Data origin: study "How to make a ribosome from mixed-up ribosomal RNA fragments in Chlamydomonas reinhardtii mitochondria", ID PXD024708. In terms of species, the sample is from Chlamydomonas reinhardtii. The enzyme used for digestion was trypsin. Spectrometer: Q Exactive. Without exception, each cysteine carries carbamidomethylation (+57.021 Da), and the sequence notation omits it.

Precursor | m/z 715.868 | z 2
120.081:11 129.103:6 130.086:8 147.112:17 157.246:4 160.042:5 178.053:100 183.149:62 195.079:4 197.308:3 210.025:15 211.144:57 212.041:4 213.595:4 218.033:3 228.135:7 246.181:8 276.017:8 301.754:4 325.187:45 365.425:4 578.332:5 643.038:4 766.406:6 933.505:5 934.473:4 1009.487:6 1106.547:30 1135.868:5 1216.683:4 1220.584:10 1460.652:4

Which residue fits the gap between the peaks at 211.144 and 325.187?
Observed difference: 114.043. Matching residue: asparagine (N). Residue mass: 114.043.

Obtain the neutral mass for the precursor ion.
Applying (m/z − 1.00728) × 2 yields 1429.721 Da.

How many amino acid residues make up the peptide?
Length: 13 residues.

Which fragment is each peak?
120.081 = imm(F), 129.103 = y1-H2O, 130.086 = y1-NH3, 147.112 = y1, 183.149 = a2, 211.144 = b2, 228.135 = LN internal, 246.181 = y2, 325.187 = b3, 578.332 = y5, 766.406 = y7, 1009.487 = y9, 1106.547 = y10, 1220.584 = y11

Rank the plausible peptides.
PLNPDQSTNFAVK
Est. probability: 99%

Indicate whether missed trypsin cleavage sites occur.
Missed sites: 0.

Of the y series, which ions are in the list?
y1, y2, y5, y7, y9, y10 and y11.

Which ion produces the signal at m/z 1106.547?
m/z 1106.547 is y10: the last 10 residues (PDQSTNFAVK), charge 1+.